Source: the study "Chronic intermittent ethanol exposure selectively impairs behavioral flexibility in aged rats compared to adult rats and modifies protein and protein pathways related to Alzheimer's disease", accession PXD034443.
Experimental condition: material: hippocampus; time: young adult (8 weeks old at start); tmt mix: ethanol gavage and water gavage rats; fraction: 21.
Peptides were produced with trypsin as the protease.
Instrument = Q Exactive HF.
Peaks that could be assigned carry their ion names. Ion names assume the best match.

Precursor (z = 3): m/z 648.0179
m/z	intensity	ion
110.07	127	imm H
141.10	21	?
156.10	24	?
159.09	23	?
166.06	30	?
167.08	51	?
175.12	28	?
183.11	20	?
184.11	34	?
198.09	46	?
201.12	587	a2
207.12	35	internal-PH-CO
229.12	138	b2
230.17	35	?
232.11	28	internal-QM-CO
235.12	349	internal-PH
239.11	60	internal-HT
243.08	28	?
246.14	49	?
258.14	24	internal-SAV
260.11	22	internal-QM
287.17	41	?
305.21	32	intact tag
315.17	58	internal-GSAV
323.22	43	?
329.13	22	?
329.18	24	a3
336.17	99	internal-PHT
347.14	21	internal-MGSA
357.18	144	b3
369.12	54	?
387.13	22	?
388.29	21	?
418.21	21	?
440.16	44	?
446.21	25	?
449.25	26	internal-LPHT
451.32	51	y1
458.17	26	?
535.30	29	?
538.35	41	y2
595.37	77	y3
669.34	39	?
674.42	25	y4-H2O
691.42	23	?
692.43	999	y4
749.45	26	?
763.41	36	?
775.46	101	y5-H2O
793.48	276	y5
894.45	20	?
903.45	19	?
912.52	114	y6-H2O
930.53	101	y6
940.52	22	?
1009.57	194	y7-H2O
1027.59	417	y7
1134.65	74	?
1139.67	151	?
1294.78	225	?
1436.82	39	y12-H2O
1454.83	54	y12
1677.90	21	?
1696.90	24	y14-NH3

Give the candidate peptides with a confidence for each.
DIQMGSAVLPHTPGSK[+304.2071]
Conf.: 99%
Next best: n/a